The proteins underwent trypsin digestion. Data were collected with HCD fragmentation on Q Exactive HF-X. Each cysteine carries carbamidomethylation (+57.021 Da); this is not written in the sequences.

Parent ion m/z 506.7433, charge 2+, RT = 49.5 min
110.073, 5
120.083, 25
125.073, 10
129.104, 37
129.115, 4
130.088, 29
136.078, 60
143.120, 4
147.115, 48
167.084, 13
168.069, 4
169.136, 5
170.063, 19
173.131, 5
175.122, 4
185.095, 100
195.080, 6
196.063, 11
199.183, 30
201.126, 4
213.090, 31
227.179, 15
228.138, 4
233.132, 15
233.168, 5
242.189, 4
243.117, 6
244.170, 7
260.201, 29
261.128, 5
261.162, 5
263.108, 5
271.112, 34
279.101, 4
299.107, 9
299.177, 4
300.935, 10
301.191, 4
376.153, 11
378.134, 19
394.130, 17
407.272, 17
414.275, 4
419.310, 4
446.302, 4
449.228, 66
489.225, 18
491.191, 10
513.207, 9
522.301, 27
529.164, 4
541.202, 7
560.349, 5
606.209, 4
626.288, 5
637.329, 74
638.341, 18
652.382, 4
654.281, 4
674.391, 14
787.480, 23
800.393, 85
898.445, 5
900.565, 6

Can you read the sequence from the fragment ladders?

The uncharged mass of the precursor at m/z 506.7433 (2+) is 1011.472 Da.

y fragments, read from the C-terminus, starting with one water and one proton (19.018):
y1 147.115: +128.097 = K
y2 260.201: +113.086 = L/I
y3 407.272: +147.071 = F
y4 522.301: +115.029 = D
y5 637.329: +115.028 = D
y6 800.393: +163.064 = Y
Spacing between the final y ion and MH+: 212.09 = possibly D + P (order not shown)

b ladder, starting at 1.007 for a proton, read from the N-terminus:
b2 213.090: +212.083 = possibly D + P (order not shown)
b3 376.153: +163.063 = Y
b5 606.209: +230.056 = tentatively D + D
Taking water and the last b ion from MH+ leaves 388.26 = a gap, not read here

So far the sequence reads <212.083>YDDFLK, with masses in place of the unread parts. Leu and Ile weigh the same, so both are written L.

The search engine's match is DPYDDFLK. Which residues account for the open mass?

The gap of 212.083 is DP, calculated 212.080.
The whole peptide comes to 1011.455 Da, against 1011.472 measured.

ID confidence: confident
Peak labels: 120.083 -> imm. F; 129.104 -> y1-H2O; 130.088 -> y1-NH3; 136.078 -> imm. Y; 147.115 -> y1; 185.095 -> a2; 195.080 -> b2-H2O; 213.090 -> b2; 233.132 -> int PY-CO; 233.168 -> int FL-CO; 242.189 -> y2-H2O; 260.201 -> y2; 261.128 -> int PY; 261.162 -> int FL; 263.108 -> int DF; 279.101 -> int YD; 376.153 -> b3; 378.134 -> int DDF; 394.130 -> int YDD; 407.272 -> y3; 449.228 -> y7++; 522.301 -> y4; 541.202 -> int YDDF; 606.209 -> b5; 637.329 -> y5; 800.393 -> y6
Looks chimeric with: LLLNALQTK (2+), giving 227.179 -> b2; 560.349 -> y5; 674.391 -> y6; 787.480 -> y7; 900.565 -> y8